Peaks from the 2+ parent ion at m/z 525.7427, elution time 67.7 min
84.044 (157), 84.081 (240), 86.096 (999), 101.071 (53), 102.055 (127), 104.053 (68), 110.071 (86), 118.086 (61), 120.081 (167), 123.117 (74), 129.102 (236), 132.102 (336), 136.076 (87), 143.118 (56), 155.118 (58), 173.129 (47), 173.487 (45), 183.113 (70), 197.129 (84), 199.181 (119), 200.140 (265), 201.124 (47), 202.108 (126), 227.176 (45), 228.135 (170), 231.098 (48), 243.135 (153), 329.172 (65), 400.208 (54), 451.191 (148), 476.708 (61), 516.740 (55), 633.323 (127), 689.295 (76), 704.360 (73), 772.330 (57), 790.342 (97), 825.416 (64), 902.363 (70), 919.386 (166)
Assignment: NLSDMQTEI (confidence 0.99)
Precursor error: +0.9 ppm | Share of listed intensity explained: 60% | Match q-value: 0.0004 | From protein: Vesicle-trafficking protein SEC22a (SEC22A, Q96IW7) | Position in protein: 137-145 | Taxon: Homo sapiens
Marked peaks:
* 132.10 = y1
* 228.14 = b2
* 689.30 = b6
* 790.34 = b7
* 919.39 = b8
* 243.14 = y2-H2O
* 772.33 = b7-H2O
* 902.36 = b8-NH3
* 200.14 = a2
* 516.74 = p-H2O++
* 173.13 = int(LS-CO)
* 183.11 = int(LS-H2O)
* 201.12 = int(LS)
* 231.10 = int(TE)
* 84.04 = imm(E-H2O)
* 86.10 = imm(L/I)
* 101.07 = imm(Q)
* 102.06 = imm(E)
* 104.05 = imm(M)

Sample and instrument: Organism: Homo sapiens. Recorded for this sample: run type: fraction series; strain: SK-N-MC expressing HLA-A*02:01; material: cells; health: Ewing sarcoma; treatment: interferon gamma; dose: 100 IU/mL; time: 24 h; extract: HLA class I peptides (bb7.2 immunoprecipitation); fraction: 7. The peptides were analyzed without enzymatic digestion. Which instrument and fragmentation? Orbitrap Fusion and HCD.